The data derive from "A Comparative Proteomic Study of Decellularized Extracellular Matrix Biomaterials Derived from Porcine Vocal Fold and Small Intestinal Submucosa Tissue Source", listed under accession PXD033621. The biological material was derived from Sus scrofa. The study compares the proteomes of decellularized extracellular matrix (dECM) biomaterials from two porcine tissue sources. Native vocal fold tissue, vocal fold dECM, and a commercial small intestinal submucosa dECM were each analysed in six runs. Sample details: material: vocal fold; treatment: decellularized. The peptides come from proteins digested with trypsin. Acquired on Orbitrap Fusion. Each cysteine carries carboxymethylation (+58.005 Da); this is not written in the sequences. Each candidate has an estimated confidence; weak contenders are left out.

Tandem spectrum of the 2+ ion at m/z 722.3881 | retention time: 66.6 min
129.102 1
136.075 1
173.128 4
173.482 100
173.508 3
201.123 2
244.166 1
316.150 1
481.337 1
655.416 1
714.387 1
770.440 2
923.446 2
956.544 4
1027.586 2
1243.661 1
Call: SLDTASVDLGIQPK, good, 90%
Elemental formula: C62H106N16O23 | Calculated monoisotopic mass: 1442.7617 Da | Precursor mass error: -0.0 ppm | Intensity explained: 16% | Bond coverage: 7 of 13 | Order not fixed by the main ion series: S1-L2, S6-V7, L9-Q12, P13-K14
Assigned peaks: 173.128 = a(2)+, 956.544 = y(9)+, 770.440 = y(7)+, 1027.586 = y(10)+, 201.123 = b(2)+, 244.166 = y(2)+, 1243.661 = y(12)+, 655.416 = y(6)+, 316.150 = b(3)+, 129.102 = y(1)-H2O+